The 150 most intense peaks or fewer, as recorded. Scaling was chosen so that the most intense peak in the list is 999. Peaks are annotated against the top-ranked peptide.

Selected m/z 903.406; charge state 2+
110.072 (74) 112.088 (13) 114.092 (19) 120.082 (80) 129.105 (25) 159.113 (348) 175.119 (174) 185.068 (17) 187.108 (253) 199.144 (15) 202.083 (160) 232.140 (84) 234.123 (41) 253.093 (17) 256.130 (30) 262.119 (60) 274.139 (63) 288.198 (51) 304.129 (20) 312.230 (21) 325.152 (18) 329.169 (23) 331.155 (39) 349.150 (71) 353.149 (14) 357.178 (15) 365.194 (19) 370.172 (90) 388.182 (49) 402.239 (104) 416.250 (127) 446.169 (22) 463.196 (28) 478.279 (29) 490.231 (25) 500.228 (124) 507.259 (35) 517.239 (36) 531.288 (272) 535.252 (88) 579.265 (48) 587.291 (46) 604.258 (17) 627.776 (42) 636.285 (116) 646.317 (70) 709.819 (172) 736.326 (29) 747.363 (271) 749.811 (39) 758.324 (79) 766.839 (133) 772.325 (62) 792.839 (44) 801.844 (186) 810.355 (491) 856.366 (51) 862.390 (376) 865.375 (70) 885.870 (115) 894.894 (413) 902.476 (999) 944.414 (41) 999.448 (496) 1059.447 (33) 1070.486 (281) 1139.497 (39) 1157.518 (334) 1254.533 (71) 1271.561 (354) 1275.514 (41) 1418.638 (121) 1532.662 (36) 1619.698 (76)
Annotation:
175.119,y_1+
531.288,y_4+
646.317,y_5+
747.363,y_6+
862.390,y_7+
999.448,y_8+
500.228,y_8++
1070.486,y_9+
1157.518,y_10+
579.265,y_10++
1271.561,y_11+
636.285,y_11++
1418.638,y_12+
709.819,y_12++
1532.662,y_13+
766.839,y_13++
1619.698,y_14+
810.355,y_14++
187.108,b_2+
274.139,b_3+
388.182,b_4+
535.252,b_5+
736.326,b_7+
944.414,b_9+
1059.447,b_10+
1275.514,b_12+
1139.497,y_10-H2O+
1254.533,y_11-NH3+
627.776,y_11-NH3++
758.324,y_13-NH3++
801.844,y_14-NH3++
256.130,b_3-H2O+
370.172,b_4-H2O+
517.239,b_5-H2O+
159.113,a_2+
507.259,a_5+
894.894,precursor-NH3++
202.083,internal SN
234.123,internal NF-CO
253.093,internal HD
262.119,internal NF
349.150,internal SNF
357.178,internal ENL
463.196,internal SNFN
110.072,H immonium
112.088,R-NH3 immonium
120.082,F immonium
Peptide: SVSNFNSAHDTDENLR
ID confidence: firm
Not ruled out: none close
Mods: none | Monoisotopic mass: 1804.7976 Da | Bond coverage: 12 of 15 | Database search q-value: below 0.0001 | Precursor neutral mass: 1804.797 Da | Stretches of unproven order: S1-V2, E13-L15

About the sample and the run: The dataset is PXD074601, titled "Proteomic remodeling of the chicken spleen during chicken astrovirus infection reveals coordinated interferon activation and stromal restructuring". Taxon: Gallus gallus. Recorded for this sample: strain: specific-pathogen-free White Leghorn; material: spleen; time: 4 days post-infection. Proteolysis: trypsin. The instrument used was Q Exactive.